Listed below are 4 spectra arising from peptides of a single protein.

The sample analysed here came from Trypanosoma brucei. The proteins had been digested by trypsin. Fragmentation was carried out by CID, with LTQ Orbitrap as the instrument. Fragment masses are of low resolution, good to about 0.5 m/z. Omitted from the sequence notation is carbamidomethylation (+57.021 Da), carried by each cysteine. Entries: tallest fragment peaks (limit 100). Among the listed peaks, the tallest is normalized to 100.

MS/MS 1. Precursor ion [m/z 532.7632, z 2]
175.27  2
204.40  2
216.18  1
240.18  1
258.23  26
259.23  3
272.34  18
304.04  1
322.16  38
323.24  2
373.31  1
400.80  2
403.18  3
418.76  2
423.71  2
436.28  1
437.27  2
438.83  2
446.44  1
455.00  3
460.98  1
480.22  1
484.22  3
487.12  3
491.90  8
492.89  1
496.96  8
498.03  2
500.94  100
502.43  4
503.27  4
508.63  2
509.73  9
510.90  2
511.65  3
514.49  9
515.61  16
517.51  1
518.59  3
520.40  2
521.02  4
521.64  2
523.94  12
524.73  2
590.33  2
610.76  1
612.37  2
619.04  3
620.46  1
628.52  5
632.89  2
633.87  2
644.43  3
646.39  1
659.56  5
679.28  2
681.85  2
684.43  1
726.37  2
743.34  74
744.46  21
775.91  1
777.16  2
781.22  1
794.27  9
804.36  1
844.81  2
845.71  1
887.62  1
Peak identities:
- b6+, 743.34
- y2+, 322.16
- b6+ isotope, 744.46
- parent-H2O++, 523.94
- b5+, 628.52
- y7++, 455.00
Top hit: RQTLEDM(ox)R
Chance of being right: 0.95

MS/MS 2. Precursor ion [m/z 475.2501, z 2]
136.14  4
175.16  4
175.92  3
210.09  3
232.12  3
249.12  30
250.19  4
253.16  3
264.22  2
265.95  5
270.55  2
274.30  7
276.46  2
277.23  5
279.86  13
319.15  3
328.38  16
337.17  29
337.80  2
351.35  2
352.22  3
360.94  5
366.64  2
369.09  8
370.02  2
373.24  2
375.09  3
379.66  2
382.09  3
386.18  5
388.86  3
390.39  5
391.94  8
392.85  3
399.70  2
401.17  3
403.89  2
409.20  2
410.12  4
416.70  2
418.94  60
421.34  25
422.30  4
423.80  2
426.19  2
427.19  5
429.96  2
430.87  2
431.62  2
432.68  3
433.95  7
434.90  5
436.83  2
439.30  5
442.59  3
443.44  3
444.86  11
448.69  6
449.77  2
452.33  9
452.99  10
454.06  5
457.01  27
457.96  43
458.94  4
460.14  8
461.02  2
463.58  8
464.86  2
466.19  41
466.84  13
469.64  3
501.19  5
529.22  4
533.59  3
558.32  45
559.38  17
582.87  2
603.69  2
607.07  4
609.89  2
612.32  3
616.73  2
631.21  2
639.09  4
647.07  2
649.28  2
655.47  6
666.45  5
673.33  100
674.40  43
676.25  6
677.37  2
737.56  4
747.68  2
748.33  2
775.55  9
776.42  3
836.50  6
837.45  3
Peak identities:
- y5+, 673.33
- y6++, 418.94
- y4+, 558.32
- y5+ isotope, 674.40
- parent-H2O++, 466.19
- a2+, 249.12
- y5++, 337.17
- y3+, 421.34
- y4+ isotope, 559.38
- y5-H2O++, 328.38
- y4++, 279.86
- b6+, 775.55
- b3+, 391.94
- y2+, 274.30
- b5+, 676.25
- y6+, 836.50
- b2+, 277.23
- y3+ isotope, 422.30
- immonium Y, 136.14
- y1+, 175.16
- b4+, 529.22
- b6+ isotope, 776.42
- y6+ isotope, 837.45
- b3+ isotope, 392.85
- b5+ isotope, 677.37
Top hit: LYDHFVR
Chance of being right: 0.99

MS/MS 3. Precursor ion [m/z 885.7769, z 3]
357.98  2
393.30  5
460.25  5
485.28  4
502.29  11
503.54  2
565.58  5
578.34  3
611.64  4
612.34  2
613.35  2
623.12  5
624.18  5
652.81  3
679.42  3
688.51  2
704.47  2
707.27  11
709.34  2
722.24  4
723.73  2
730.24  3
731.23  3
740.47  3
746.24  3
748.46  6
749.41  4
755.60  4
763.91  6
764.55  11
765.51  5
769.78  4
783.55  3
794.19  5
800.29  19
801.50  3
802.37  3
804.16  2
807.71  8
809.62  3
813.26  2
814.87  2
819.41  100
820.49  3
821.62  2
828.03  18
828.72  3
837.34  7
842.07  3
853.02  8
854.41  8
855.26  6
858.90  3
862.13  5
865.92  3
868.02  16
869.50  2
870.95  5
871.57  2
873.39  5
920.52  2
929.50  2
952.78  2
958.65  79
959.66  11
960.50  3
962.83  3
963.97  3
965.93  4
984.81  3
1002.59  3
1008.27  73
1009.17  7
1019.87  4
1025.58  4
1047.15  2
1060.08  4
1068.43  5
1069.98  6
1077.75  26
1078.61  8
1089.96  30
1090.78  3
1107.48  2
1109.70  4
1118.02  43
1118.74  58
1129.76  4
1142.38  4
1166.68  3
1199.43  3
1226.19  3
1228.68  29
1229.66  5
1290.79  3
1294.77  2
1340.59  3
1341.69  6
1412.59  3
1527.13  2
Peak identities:
- y23+++, 819.41
- y18++, 958.65
- y19++, 1008.27
- y21++, 1118.02
- y20++, 1089.96
- b20++, 1077.75
- y22+++, 800.29
- y16++, 828.03
- y5+, 502.29
- y14++, 707.27
- b8+, 854.41
- b5-H2O+, 460.25
- b12+, 1340.59
- y14+, 1412.59
- b7+, 740.47
- y9+, 929.50
Top hit: SLGYGYVNFQNPADAEKALDQAGVK
Chance of being right: 0.99

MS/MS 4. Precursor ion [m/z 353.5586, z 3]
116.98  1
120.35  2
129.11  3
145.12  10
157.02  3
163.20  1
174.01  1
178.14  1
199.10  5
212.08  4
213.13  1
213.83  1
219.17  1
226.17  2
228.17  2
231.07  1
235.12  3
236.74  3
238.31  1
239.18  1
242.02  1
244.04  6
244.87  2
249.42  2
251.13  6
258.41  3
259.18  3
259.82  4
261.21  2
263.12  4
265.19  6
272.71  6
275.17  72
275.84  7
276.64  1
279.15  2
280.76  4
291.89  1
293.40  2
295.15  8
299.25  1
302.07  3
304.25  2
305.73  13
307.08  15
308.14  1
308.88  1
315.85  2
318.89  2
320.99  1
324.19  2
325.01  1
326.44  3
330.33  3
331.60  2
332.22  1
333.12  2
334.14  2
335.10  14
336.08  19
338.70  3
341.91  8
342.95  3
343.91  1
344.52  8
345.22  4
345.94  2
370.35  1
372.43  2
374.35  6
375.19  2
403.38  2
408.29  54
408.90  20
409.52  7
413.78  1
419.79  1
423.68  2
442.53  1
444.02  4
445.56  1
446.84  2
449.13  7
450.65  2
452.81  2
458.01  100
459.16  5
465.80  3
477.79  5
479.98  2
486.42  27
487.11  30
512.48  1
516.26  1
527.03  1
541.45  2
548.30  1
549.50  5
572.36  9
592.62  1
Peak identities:
- y8++, 458.01
- y2+, 275.17
- y7++, 408.29
- y9++, 486.42
- y8+++, 305.73
- b2+, 145.12
- b6+, 572.36
- y3+, 374.35
- b4+, 345.22
Top hit: SGVTNIIVKK
Chance of being right: 0.99

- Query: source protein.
  Polyadenylate-binding protein (Tb09.211.2150, Q38DU2).

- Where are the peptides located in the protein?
  LYDHFVR (25-31), SLGYGYVNFQNPADAEKALDQAGVK (49-73), SGVTNIIVKK (93-102), RQTLEDMR (372-379).

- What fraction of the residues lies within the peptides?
  A total of 50 of 555 residues (9%).